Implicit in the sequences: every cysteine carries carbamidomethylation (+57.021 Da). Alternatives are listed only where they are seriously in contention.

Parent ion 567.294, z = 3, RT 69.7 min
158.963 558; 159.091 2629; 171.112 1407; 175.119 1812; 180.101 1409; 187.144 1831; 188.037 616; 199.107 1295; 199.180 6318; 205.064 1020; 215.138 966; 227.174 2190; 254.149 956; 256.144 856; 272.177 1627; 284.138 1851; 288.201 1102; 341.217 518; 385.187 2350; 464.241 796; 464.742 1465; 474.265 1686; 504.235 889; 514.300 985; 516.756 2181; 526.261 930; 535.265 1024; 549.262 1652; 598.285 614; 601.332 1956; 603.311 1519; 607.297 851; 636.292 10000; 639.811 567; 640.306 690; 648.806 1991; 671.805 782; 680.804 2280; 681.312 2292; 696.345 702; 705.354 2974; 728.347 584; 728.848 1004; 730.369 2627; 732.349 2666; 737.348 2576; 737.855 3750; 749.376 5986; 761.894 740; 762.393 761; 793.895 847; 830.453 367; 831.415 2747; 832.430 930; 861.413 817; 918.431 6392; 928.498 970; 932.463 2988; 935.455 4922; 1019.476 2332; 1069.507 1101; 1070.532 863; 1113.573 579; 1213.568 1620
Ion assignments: 175.119 is y1, 199.180 is a2, 227.174 is b2, 474.265 is y4, 526.261 is y9-H2O++, 535.265 is y9++, 598.285 is y11-H2O++, 603.311 is y5, 607.297 is y11++, 648.806 is y12-CH4SO++, 671.805 is y12-H2O++, 680.804 is y12++, 705.354 is y13-CH4SO++, 728.347 is y13-H2O++, 728.848 is y13-NH3++, 732.349 is y6, 737.348 is y13++, 737.855 is y13++ isotope, 761.894 is y14-CH4SO++, 762.393 is y14-CH4SO++ isotope, 793.895 is y14++, 831.415 is y7, 932.463 is y8, 1069.507 is y9, 1213.568 is y11
Rank 1: IIIM(+15.99)GSHTVEEGIER (99%)
Modifications: oxidation on M4; Molecular formula: C72H122N20O25S; Monoisotopic mass: 1698.8611 Da; Backbone bonds with an ion: 11 of 14; Protein match: Acyl-[acyl-carrier-protein]--UDP-N-acetylglucosamine O-acyltransferase (B9G79_11360, A0A1Z3N9H5); Species: Bdellovibrio bacteriovorus; Observed mass: 1698.860 Da; Residues whose order the peaks leave open: G5-S6, G12-E14
Probably mixed in: ITGMESPEIR/2 at m/z 566.79, with 215.138 is b2, 288.201 is y2, 514.300 is y4, 601.332 is y5, 730.369 is y6, 861.413 is y7, 918.431 is y8, 1019.476 is y9

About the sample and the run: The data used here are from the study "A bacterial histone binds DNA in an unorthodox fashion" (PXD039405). Protein cleavage by trypsin. Note that fragmentation was by HCD.